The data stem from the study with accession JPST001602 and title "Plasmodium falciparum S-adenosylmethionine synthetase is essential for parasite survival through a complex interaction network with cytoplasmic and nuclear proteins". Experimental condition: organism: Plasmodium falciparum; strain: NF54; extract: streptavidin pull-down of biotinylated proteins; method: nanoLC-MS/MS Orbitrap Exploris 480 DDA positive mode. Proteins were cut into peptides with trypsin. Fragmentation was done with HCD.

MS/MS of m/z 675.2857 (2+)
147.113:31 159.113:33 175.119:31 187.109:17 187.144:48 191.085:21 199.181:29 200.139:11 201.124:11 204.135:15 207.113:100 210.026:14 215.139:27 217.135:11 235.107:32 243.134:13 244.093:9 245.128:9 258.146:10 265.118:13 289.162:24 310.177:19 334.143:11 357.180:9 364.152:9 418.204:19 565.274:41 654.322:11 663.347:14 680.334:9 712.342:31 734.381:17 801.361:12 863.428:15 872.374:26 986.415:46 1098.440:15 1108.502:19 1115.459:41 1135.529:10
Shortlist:
* AYENC[Carbamidomethyl]FFENR | 0.99
Mods: carbamidomethylation on C5 | Error: +4.6 ppm | Backbone bonds with an ion: 8 of 9 | Observed mass: 1348.557 Da | Residues whose order the peaks leave open: A1-Y2
Interpreted peaks: 207.113 is a2; 986.415 is y7; 565.274 is y4; 1115.459 is y8; 235.107 is b2; 175.119 is y1; 712.342 is y5; 872.374 is y6; 289.162 is y2; 418.204 is y3; 1098.440 is y8-NH3; 364.152 is b3; 244.093 is internal-EN
Apparently also in the isolation window: IENMEAPIYDR (2+), giving 243.134 is b2; 357.180 is b3; 663.347 is y5; 734.381 is y6; 863.428 is y7